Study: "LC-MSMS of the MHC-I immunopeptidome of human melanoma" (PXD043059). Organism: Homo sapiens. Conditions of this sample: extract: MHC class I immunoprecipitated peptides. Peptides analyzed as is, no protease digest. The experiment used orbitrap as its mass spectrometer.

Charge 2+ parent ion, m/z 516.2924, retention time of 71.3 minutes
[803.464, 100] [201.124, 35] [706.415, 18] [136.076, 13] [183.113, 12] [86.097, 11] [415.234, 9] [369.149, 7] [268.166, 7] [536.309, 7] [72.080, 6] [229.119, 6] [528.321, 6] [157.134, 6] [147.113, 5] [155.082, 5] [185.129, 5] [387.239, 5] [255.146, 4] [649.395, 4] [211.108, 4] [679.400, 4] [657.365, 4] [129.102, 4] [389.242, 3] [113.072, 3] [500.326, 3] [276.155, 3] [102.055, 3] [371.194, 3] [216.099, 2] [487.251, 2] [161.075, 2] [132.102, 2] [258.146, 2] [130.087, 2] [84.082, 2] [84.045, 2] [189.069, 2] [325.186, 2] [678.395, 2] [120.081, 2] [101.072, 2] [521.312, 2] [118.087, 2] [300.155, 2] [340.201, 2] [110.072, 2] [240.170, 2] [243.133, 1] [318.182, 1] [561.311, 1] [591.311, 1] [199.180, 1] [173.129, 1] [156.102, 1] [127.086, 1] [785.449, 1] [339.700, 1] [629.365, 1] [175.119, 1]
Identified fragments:
ion	m/z
y1 +K	147.11
y2 +E	276.16
y3 +I	389.24
y4 +F	536.31
y5 +L	649.40
y6 +G	706.42
y7 +P	803.46
b2 +EV	229.12
y1-H2O	129.10
y1-NH3	130.09
y2-H2O	258.15
y7-H2O	785.45
b2-H2O	211.11
a1	102.06
a2	201.12
PG-CO internal	127.09
PG internal	155.08
IE internal	243.13
PGL internal	268.17
GLF internal	318.18
PGLF internal	415.23
PGLFI internal	528.32
PGLFIE internal	657.37
immonium V	72.08
immonium E-H2O	84.05
immonium K-NH3	84.08
immonium L/I	86.10
immonium F	120.08
Best candidate: EVPGLFIEK
Match confidence: 0.99
Mods: none
Precursor error: +0.3 ppm
Intensity explained: 72%
Protein: Tyrosine-protein kinase BAZ1B (BAZ1B, Q9UIG0)
Taxon: Homo sapiens
Neutral mass: 1030.570 Da
Order taken from the database: E1-V2